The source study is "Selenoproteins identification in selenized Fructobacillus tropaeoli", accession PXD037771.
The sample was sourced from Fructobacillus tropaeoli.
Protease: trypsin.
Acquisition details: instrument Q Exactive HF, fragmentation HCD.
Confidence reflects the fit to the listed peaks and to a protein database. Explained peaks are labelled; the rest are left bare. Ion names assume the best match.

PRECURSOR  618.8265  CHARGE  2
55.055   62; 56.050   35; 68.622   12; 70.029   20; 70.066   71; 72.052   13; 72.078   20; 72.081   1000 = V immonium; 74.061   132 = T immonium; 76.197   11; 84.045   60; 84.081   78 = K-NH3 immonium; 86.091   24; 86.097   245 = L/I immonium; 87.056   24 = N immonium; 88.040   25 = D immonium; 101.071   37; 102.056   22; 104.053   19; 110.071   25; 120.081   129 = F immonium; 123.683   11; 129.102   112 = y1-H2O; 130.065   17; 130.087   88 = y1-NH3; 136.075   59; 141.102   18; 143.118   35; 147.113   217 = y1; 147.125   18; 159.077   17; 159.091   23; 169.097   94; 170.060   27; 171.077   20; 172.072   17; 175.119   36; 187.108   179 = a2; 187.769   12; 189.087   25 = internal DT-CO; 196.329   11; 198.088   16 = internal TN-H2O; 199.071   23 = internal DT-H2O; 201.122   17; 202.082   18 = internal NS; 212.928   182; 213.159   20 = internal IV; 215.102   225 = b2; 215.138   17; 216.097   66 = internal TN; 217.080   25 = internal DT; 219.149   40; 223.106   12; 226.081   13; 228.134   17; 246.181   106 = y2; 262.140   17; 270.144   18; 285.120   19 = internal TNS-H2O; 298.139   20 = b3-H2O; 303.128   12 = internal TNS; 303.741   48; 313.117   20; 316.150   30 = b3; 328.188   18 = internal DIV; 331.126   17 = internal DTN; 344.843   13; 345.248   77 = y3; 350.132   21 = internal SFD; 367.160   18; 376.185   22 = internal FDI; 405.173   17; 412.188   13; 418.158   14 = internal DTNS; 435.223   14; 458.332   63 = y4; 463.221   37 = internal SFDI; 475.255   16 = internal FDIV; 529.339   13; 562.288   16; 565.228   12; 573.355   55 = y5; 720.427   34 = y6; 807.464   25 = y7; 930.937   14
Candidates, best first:
1. VDTNSFDIVVK: 99%
Modifications: none
Elemental formula: C55H89N13O19
Matched intensity: 70%
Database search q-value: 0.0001